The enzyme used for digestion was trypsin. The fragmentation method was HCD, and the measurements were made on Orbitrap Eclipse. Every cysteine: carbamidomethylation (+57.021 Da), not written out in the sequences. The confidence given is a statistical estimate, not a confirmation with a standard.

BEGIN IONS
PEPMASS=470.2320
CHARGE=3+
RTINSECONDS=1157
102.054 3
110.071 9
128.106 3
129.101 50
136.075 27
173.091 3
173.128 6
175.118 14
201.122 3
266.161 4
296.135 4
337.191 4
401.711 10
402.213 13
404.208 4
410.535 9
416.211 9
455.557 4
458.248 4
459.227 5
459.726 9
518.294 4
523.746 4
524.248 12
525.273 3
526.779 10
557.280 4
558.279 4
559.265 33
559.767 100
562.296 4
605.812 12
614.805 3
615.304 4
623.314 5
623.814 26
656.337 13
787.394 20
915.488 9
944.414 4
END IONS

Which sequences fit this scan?
YKAEDEVQRDR
Reliability: 99%

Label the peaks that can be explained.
[(175.118, "y1"), (337.191, "y5++"), (401.711, "y6++"), (459.227, "y7++"), (523.746, "y8++"), (559.265, "y9++"), (623.314, "y10++"), (557.280, "y4-NH3"), (614.805, "y10-NH3++"), (102.054, "E immonium"), (136.075, "Y immonium"), (615.304, "y10-NH3++ 13C")]

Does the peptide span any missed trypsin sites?
Count: 2. Location: after K2 and R9.